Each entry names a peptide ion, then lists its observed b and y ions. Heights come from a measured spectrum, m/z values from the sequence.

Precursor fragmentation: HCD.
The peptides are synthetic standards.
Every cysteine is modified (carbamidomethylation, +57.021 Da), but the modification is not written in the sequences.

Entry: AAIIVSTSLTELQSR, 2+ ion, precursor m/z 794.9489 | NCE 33
143.08 50 b2
175.12 62 y1
256.17 999 b3
262.15 84 y2
369.25 389 b4
390.21 88 y3
468.32 80 b5
503.29 156 y4
555.35 27 b6
632.34 115 y5
656.40 6 b7
733.38 282 y6
743.43 4 b8
846.47 189 y7
933.50 321 y8
1034.55 310 y9
1121.58 977 y10
1220.65 657 y11
1333.73 176 y12
1446.82 6 y13

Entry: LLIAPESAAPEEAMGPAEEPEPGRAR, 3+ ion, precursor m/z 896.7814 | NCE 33
175.12 335 y1
227.18 952 b2
246.16 39 y2
340.26 206 b3
411.30 65 b4
556.33 267 y5
604.80 47 y11^2
633.32 45 y12^2
734.35 134 y14^2
782.43 175 y7
798.88 58 y15^2
863.40 59 y16^2
911.47 61 y8
911.92 597 y17^2
947.44 213 y18^2
982.96 88 y19^2
1026.48 326 y20^2
1091.00 98 y21^2
1139.52 999 y22^2
1175.04 300 y23^2
1231.58 125 y24^2
1265.62 52 y12

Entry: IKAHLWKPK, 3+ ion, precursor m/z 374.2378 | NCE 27
147.11 56 y1
225.64 37 b4^2
242.19 15 b2
244.17 422 y2
282.19 11 b5^2
313.22 10 b3
336.22 59 y5^2
372.26 135 y3
404.75 327 y6^2
439.27 23 b7^2
440.26 413 y7^2
450.28 244 b4
504.31 999 y8^2
558.34 268 y4
563.37 22 b5
671.42 221 y5
749.45 13 b6
808.48 65 y6
877.54 11 b7
879.52 94 y7

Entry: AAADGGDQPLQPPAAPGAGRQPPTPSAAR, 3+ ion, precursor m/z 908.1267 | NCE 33
143.08 34 b2
175.12 48 y1
214.12 14 b3
246.16 4 y2
329.15 24 b4
386.17 10 b5
443.19 13 b6
501.28 11 y5
558.22 34 b7
569.31 7 y11^2
681.87 99 y14^2
686.27 62 b8
717.38 40 y15^2
752.90 15 y16^2
783.33 9 b9
796.43 32 y8
801.43 76 y17^2
849.96 999 y18^2
896.41 24 b10
899.95 14 b20^2
913.98 85 y19^2
924.49 7 y9
970.53 39 y20^2
1019.05 369 y21^2
1024.47 33 b11
1083.08 36 y22^2
1140.60 24 y23^2
1169.11 10 y24^2
1197.62 24 y25^2
1255.13 9 y26^2

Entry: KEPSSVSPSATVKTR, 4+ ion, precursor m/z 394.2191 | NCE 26
175.12 46 y1
258.14 63 b2
276.17 44 y2
287.17 220 y8^3
316.18 80 y9^3
338.21 47 y6^2
358.18 73 b7^2
381.73 212 y7^2
404.26 110 y3
430.25 999 y8^2
442.23 45 b4
473.77 649 y9^2
503.33 134 y4
523.30 49 y10^2
529.26 428 b5
604.38 179 y5
628.33 224 b6
675.41 187 y6
762.45 358 y7

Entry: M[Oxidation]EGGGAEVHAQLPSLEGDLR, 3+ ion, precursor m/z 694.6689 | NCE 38
175.12 161 y1
277.09 131 b2
288.20 999 y2
334.11 46 b3
442.68 11 b9^2
443.74 47 y8^2
460.25 124 y4
542.23 9 b11^2
589.29 88 y5
648.23 9 b7
668.35 39 y12^2
702.38 72 y6
747.30 52 b8
789.41 146 y7
886.46 892 y8
903.46 34 y18^2
999.55 181 y9
1127.61 173 y10
1198.64 282 y11
1335.70 118 y12
1434.77 12 y13

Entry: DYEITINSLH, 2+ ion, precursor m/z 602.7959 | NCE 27
156.08 280 y1
269.16 61 y2
279.10 626 b2
292.16 12 y5^2
342.69 46 y6^2
356.19 89 y3
399.23 17 y7^2
408.14 880 b3
463.75 13 y8^2
470.24 282 y4
521.22 111 b4
545.28 19 y9^2
583.32 301 y5
622.27 69 b5
684.37 999 y6
797.45 606 y7
926.49 362 y8

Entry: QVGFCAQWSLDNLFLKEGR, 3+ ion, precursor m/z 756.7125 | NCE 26
175.12 38 y1
228.13 256 b2
232.14 99 y2
361.18 45 y3
375.22 41 y6^2
432.22 99 b4
488.78 93 y8^2
489.28 107 y4
546.30 81 y9^2
602.36 55 y5
602.84 35 y10^2
646.35 262 y11^2
739.39 581 y12^2
749.43 104 y6
803.42 342 y13^2
838.94 588 y14^2
918.96 742 y15^2
976.56 43 y8
992.49 52 y16^2
1021.00 999 y17^2
1070.54 45 y18^2
1091.58 57 y9

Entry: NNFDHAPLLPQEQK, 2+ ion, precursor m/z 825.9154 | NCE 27
147.11 188 y1
229.09 156 b2
275.17 173 y2
628.25 223 b5
629.33 999 y5
699.28 741 b6
952.55 891 y8
1022.51 834 b9
1023.58 156 y9
1160.64 171 y10

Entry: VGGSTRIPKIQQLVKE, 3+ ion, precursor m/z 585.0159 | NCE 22
148.06 507 y1
157.10 107 b2
214.12 16 b3
276.16 413 y2
301.15 21 b4
336.20 51 b7^2
375.22 61 y3
429.26 114 y7^2
448.77 81 b9^2
488.31 35 y4
493.31 31 y8^2
505.31 183 b10^2
541.83 52 y9^2
569.34 80 b11^2
616.37 88 y5
633.37 49 b12^2
671.38 174 b7
676.42 31 y11^2
689.91 263 b13^2
739.45 999 b14^2
744.43 82 y6
770.46 33 y13^2
798.98 218 y14^2
803.49 517 b15^2
827.49 527 y15^2
857.51 60 y7
896.53 80 b9
1009.62 21 b10

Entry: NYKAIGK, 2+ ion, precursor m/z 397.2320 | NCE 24
147.11 169 y1
204.13 380 y2
258.68 37 y5^2
278.11 167 b2
317.22 136 y3
340.21 410 y6^2
388.26 485 y4
406.21 41 b3
477.25 165 b4
516.35 999 y5
590.33 126 b5
647.35 87 b6
679.41 490 y6

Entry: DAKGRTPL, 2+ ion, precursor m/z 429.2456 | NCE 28
132.10 137 y1
187.07 113 b2
229.15 286 y2
336.21 667 y6^2
371.73 840 y7^2
543.32 999 y5
629.34 82 b6
671.42 296 y6

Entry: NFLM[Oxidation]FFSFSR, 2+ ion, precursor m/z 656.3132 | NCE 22
175.12 120 y1
262.12 777 b2
262.15 134 y2
375.20 719 b3
409.22 125 y3
469.22 90 y7^2
496.25 470 y4
522.24 364 b4
525.76 648 y8^2
599.29 287 y9^2
643.32 395 y5
669.31 120 b5
790.39 779 y6
816.37 102 b6
937.42 993 y7
1050.51 999 y8